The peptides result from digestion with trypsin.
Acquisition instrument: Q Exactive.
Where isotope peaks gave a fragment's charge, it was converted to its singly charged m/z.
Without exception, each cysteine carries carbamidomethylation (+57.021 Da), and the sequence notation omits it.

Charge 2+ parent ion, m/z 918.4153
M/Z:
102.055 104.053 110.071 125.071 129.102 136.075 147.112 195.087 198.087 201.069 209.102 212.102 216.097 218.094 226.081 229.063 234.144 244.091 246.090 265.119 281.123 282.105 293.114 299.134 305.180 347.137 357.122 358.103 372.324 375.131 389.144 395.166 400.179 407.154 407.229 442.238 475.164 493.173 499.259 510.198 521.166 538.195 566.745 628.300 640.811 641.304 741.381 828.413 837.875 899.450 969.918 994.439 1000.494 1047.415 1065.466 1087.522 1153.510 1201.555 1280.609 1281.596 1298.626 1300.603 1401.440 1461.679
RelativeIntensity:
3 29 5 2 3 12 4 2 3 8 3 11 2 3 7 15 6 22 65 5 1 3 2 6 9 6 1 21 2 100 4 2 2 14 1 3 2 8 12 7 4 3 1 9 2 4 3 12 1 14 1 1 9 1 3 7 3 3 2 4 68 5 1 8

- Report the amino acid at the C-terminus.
  K, that is, lysine.

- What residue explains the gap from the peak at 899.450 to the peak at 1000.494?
  That is a gap of 101.044, so it matches threonine (T) (residue mass 101.048).

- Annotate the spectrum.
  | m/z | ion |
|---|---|
| 102.055 | imm E |
| 104.053 | imm M |
| 110.071 | imm H |
| 129.102 | y1-H2O |
| 136.075 | imm Y |
| 147.112 | y1 |
| 195.087 | int. GH |
| 209.102 | int. HA |
| 212.102 | int. PN |
| 216.097 | int. NE-CO |
| 218.094 | a2 |
| 226.081 | int. NE-H2O |
| 229.063 | b2-NH3 |
| 234.144 | y2 |
| 244.091 | int. NE |
| 246.090 | b2 |
| 265.119 | int. EY-CO |
| 281.123 | int. PNS-H2O |
| 293.114 | int. EY |
| 299.134 | int. PNS |
| 305.180 | y3 |
| 347.137 | a3 |
| 357.122 | b3-H2O |
| 358.103 | b3-NH3 |
| 375.131 | b3 |
| 389.144 | int. NEY-H2O |
| 395.166 | int. EGHA |
| 400.179 | int. PNST |
| 407.154 | int. NEY |
| 442.238 | y4 |
| 499.259 | y5 |
| 510.198 | a4 |
| 521.166 | b4-NH3 |
| 538.195 | b4 |
| 628.300 | y6 |
| 640.811 | y13-H2O++ |
| 641.304 | y13-NH3++ |
| 741.381 | y7 |
| 828.413 | y8 |
| 899.450 | y9 |
| 1000.494 | y10 |
| 1087.522 | y11 |
| 1201.555 | y12 |
| 1280.609 | y13-H2O |
| 1281.596 | y13-NH3 |
| 1298.626 | y13 |
| 1461.679 | y14 |

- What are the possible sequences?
  - MNEYPNSTASIEGHASK | 99%

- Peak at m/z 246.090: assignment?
  m/z 246.090 is assigned as b2, that is, the first 2 residues (MN), charge 1+.